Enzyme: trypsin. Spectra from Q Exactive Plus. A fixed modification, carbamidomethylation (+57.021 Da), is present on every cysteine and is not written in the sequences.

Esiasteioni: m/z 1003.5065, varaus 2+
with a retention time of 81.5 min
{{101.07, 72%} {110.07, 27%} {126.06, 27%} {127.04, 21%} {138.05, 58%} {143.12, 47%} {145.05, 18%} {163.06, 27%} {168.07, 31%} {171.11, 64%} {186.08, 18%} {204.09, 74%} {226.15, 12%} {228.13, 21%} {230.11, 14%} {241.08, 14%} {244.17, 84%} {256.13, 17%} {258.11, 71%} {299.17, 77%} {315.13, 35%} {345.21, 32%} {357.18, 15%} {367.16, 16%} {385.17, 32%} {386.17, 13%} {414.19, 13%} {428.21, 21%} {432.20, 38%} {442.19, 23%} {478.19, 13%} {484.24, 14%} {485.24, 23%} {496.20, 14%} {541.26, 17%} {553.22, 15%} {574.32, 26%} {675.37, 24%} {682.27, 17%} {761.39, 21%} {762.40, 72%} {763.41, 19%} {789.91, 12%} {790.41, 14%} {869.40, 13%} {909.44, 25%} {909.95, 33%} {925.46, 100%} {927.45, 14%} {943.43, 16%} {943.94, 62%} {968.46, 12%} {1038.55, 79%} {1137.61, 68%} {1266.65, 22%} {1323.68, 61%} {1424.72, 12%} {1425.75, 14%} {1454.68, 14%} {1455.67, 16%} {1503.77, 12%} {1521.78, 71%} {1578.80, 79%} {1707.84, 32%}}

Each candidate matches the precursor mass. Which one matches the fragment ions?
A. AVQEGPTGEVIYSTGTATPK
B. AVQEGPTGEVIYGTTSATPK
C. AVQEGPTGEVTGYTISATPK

A, namely AVQEGPTGEVIYSTGTATPK.

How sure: very high, 99%
Marked peaks: {"y2": 244.17, "y3": 345.21, "y6": 574.32, "y7": 675.37, "y8": 762.40, "y9": 925.46, "y10": 1038.55, "y11": 1137.61, "y12": 1266.65, "y13": 1323.68, "y14": 1424.72, "y15": 1521.78, "y15^2+": 761.39, "y16": 1578.80, "y16^2+": 789.91, "y17": 1707.84, "b2": 171.11, "b3": 299.17, "b4": 428.21, "b5": 485.24, "b9": 869.40, "b10": 968.46, "y2-H2O": 226.15, "y15-H2O": 1503.77, "y18-H2O^2+": 909.44, "a2": 143.12, "int. VQ": 228.13, "int. GTA": 230.11, "int. GPT": 256.13, "int. QE": 258.11, "int. QEG": 315.13, "int. VQE": 357.18, "int. EGPT": 385.17, "int. PTGEV": 484.24, "Q immonium": 101.07, "y16^2+ iso1": 790.41, "y18-H2O^2+ iso1": 909.95}